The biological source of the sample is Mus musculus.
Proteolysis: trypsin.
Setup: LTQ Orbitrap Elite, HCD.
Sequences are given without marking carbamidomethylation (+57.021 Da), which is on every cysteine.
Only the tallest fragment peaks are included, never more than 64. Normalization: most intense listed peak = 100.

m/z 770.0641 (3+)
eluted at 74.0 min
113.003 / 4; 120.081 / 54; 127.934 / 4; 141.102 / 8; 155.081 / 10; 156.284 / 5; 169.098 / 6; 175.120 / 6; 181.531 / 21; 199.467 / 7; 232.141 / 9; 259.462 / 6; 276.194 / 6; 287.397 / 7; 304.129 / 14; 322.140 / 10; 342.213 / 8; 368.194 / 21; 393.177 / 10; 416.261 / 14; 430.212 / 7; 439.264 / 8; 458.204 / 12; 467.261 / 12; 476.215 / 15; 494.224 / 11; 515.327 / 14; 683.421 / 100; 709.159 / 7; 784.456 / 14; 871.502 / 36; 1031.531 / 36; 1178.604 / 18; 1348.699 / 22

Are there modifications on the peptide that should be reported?
No, none.

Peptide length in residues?
Its length is 23 residues.

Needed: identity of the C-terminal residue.
R, arginine.

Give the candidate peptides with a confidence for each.
SSFATPGVNVGLFCSTPAVALGR [99%]

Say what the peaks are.
Imm-F 120.08
internal-PA-CO 141.10
internal-PG 155.08
internal-PA 169.10
y1 175.12
y2 232.14
b3-H2O 304.13
b3 322.14
y7(2+) 342.21
internal-PGVN 368.19
b4 393.18
y4 416.26
internal-PGVNV 467.26
b5-H2O 476.22
b5 494.22
y5 515.33
y7 683.42
y9 871.50
y10 1031.53
y11 1178.60
y13 1348.70

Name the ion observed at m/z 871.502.
The ion y9 accounts for m/z 871.502: the last 9 residues (STPAVALGR), charge 1+.

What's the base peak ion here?
The ion y7 gives the peak at m/z 683.421; it corresponds to the last 7 residues (PAVALGR), charge 1+.

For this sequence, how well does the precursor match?
Error +1.0 ppm vs. calculated m/z 770.0633.

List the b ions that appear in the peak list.
b3, b4 and b5.